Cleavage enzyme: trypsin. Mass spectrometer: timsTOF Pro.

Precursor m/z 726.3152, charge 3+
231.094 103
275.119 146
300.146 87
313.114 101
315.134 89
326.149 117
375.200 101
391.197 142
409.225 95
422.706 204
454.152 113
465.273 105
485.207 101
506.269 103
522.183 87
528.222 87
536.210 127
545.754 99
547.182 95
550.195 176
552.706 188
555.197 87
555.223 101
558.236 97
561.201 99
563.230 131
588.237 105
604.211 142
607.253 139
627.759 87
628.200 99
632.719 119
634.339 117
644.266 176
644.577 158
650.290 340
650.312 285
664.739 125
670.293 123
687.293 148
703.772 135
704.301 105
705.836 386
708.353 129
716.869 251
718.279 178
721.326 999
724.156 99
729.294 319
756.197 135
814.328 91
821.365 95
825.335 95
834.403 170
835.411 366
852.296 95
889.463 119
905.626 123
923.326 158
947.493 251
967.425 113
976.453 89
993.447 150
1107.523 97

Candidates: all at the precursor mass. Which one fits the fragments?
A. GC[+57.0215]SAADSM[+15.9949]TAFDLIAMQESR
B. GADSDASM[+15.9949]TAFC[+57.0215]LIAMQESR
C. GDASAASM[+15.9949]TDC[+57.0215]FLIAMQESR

Option B: GADSDASM[+15.9949]TAFC[+57.0215]LIAMQESR. The number of matched b and y ions is 5 for A, 10 for B and 7 for C.

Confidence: 99%
What each peak is:
313.114 → b4-H2O
391.197 → y3
545.754 → y9-NH3++
604.211 → b7
650.290 → y5
704.301 → y6-NH3
721.326 → y6
834.403 → y7
852.296 → b9
923.326 → b10
947.493 → y8
967.425 → y17++
1107.523 → y9